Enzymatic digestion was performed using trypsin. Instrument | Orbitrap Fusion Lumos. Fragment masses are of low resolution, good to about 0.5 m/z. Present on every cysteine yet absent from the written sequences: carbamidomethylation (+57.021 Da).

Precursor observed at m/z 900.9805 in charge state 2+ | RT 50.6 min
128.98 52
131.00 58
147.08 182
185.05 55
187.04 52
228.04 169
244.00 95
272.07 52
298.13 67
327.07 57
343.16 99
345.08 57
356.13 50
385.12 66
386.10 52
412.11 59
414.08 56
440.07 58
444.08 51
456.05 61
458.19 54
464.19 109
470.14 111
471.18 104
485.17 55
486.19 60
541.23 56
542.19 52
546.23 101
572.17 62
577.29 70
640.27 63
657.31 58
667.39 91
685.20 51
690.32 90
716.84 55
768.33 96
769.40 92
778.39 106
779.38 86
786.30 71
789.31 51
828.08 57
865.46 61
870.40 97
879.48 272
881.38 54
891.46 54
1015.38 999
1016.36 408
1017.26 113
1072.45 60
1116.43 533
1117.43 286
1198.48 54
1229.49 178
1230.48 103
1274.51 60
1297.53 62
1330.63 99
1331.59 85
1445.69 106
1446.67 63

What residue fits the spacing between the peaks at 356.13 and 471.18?
Observed 115.05, residue mass 115.03, matched to aspartate (D).

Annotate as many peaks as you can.
1015.38 y9, 1116.43 y10, 1016.36 y9 iso1, 1117.43 y10 iso1, 1229.49 y11, 228.04 b3, 464.19 y4, 778.39 y14-H2O^2+, 1445.69 y13, 471.18 b5, 1230.48 y11 iso1, 1330.63 y12, 768.33 b8-H2O, 667.39 b7-H2O, 690.32 y6, 1331.59 y12 iso1, 786.30 b8, 577.29 y5, 1446.67 y13 iso1, 572.17 b6, 865.46 b9-H2O, 657.31 a7, 128.98 b2, 685.20 b7, 789.31 y7, 356.13 b4

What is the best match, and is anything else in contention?
GAVQDTLTPEVLLSAMR, very strong, 99%

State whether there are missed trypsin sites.
None.

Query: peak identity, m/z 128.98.
m/z 128.98 = b2; the first 2 residues (GA), charge 1+.

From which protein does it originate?
Solute carrier family 22 member 12 (SLC22A12, Q96S37), residues 309 to 325.